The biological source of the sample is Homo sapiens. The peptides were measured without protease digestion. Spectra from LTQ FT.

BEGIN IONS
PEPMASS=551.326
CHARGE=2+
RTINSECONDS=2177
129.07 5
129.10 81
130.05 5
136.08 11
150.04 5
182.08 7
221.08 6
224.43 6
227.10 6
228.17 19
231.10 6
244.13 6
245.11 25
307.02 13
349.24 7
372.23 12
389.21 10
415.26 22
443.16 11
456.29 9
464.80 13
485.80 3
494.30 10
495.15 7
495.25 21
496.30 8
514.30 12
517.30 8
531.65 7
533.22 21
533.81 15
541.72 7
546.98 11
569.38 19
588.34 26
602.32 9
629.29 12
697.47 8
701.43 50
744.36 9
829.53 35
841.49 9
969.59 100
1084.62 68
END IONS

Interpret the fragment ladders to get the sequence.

The uncharged mass of the precursor at m/z 551.326 (2+) is 1100.637 Da.

y series read C-terminus first; origin at water plus a proton (19.018):
y(n) 389.21: +370.19 = a gap that this step does not resolve
y(n) 517.30: +128.09 = K
y(n) 588.34: +71.04 = A
y(n) 701.43: +113.09 = L/I
y(n) 829.53: +128.10 = K
How far from the last y ion to MH+? 272.11 = a gap that this step does not resolve

Reading from the N-terminal end, the b series starts at a proton (1.007):
b(n) 514.30: +513.29 = a gap that this step does not resolve
b(n) 841.49: +327.19 = a gap that this step does not resolve
b(n) 969.59: +128.10 = K
(MH+ - H2O) less the final b ion: 114.04 = N

From b 841.49, y 389.21 and the neutral mass: 128.05 = a gap consistent with Q, or A + G

Combined: <272.11>KLAK<128.05>KN. These steps give only the mass of each gap. L is written for L/I.

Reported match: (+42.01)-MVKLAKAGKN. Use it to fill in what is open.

- (+42.01)-MV: calculated 272.119, observed 272.11
- AG: calculated 128.059, observed 128.05
Peptide mass: 1100.638 Da (calculated).

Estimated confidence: high, 99%
Assignments:
- internal-AG, 129.07
- internal-VK, 228.17
- y2-NH3, 244.13
- y4, 389.21
- y8^2+, 415.26
- y9-NH3^2+, 456.29
- y9^2+, 464.80
- b4-H2O, 496.30
- b4, 514.30
- y5, 517.30
- y6, 588.34
- y7, 701.43
- y8, 829.53
- b8, 841.49
- b9, 969.59